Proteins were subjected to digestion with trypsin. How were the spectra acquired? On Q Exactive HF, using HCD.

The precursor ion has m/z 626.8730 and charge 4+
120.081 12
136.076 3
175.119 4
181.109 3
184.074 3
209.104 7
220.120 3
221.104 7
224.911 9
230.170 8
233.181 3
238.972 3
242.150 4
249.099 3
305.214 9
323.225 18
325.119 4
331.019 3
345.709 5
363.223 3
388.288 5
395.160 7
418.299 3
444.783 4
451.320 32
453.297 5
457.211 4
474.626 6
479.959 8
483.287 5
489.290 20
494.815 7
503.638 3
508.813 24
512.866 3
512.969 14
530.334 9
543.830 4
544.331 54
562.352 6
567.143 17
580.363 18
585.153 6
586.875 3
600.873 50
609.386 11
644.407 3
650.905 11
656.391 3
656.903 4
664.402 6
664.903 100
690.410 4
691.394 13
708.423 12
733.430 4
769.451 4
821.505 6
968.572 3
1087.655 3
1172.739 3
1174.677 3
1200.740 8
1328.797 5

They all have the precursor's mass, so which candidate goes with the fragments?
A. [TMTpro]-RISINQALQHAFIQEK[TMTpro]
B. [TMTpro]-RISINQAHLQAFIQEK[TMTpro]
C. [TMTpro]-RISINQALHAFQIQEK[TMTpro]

[TMTpro]-RISINQALQHAFIQEK[TMTpro], candidate A.

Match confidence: 99%
Peak identities: 120.081 [imm F], 181.109 [int. HA-CO], 209.104 [int. HA], 242.150 [int. LQ], 305.214 [cleaved tag], 345.709 [y3-H2O²⁺], 444.783 [b5²⁺], 451.320 [y1], 489.290 [b10³⁺], 508.813 [b6²⁺], 512.969 [b11³⁺], 544.331 [b7²⁺], 562.352 [y2-H2O], 580.363 [y2], 600.873 [b8²⁺], 644.407 [b3-NH3], 656.391 [b9-NH3²⁺], 664.903 [b9²⁺], 690.410 [y3-H2O], 691.394 [y3-NH3], 708.423 [y3], 733.430 [b10²⁺], 821.505 [y4], 968.572 [y5], 1087.655 [b7], 1172.739 [a8], 1200.740 [b8], 1328.797 [b9]